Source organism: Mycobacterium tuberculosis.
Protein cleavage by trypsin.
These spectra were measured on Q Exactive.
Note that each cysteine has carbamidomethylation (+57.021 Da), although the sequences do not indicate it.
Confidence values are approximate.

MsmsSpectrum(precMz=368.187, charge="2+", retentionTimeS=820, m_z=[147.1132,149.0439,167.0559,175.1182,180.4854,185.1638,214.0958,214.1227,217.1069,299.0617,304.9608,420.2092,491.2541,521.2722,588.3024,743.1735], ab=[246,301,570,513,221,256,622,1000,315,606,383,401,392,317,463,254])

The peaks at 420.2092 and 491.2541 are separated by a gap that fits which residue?
The gap amounts to 71.0449; the matching residue is alanine (A) at residue mass 71.0371.

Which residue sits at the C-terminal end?
K, that is, lysine.

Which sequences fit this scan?
  FPATGDK: 0.99

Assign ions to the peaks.
147.1132	y(1)
420.2092	y(4)
491.2541	y(5)
588.3024	y(6)

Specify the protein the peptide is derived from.
Serine protease Hip1 (hip1, P9WHR3), residues 94 to 100.

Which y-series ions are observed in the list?
y1, y4, y5 and y6.

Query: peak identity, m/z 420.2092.
Assignment for m/z 420.2092: y(4), i.e. the last 4 residues (TGDK), charge 1+.